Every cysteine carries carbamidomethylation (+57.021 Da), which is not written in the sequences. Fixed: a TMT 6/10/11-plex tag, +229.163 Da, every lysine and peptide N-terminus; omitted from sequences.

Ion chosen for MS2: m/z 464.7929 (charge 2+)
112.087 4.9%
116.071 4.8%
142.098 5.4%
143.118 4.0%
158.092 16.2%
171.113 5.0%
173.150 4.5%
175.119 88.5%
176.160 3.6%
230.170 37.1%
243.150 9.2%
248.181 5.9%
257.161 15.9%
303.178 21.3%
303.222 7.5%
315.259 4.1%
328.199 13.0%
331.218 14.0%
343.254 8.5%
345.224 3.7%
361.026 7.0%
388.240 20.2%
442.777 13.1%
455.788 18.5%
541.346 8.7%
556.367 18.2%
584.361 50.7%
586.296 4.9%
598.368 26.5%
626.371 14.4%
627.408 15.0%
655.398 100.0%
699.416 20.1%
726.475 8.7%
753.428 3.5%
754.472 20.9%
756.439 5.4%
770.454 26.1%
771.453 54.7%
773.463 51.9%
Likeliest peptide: TGPVAVR - high, 98%
Modifications: only the fixed ones; Calculated mass: 927.5705 Da; Intensity explained: 65%; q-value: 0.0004; Protein match: Nuclear pore complex protein Nup205 (NUP205, Q92621); Residues: 1048-1054; Measured neutral mass: 927.571 Da; Order taken from the database: P3-V4
Peak assignments:
112.087 4.9% immonium R-NH3
116.071 4.8% unknown
142.098 5.4% unknown
143.118 4.0% int. VA-CO
158.092 16.2% y1-NH3
171.113 5.0% int. VA
173.150 4.5% unknown
175.119 88.5% y1
176.160 3.6% unknown
230.170 37.1% tag ion
243.150 9.2% unknown
248.181 5.9% unknown
257.161 15.9% y2-NH3
303.178 21.3% unknown
303.222 7.5% a1
315.259 4.1% unknown
328.199 13.0% y3-NH3
331.218 14.0% b1
343.254 8.5% unknown
345.224 3.7% y3
361.026 7.0% unknown
388.240 20.2% b2
442.777 13.1% unknown
455.788 18.5% precursor-H2O++
541.346 8.7% y5
556.367 18.2% a4
584.361 50.7% b4
586.296 4.9% unknown
598.368 26.5% y6
626.371 14.4% unknown
627.408 15.0% a5
655.398 100.0% b5
699.416 20.1% unknown
726.475 8.7% a6
753.428 3.5% unknown
754.472 20.9% b6
756.439 5.4% unknown
770.454 26.1% unknown
771.453 54.7% unknown
773.463 51.9% unknown

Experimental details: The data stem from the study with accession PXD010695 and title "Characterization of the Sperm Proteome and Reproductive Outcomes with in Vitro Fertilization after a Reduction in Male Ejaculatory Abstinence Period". Sample organism: Homo sapiens. Conditions of this sample: material: sperm from semen; clinical group: normal. The digestion used trypsin. Fragment spectra were generated by HCD and measured on Orbitrap Fusion.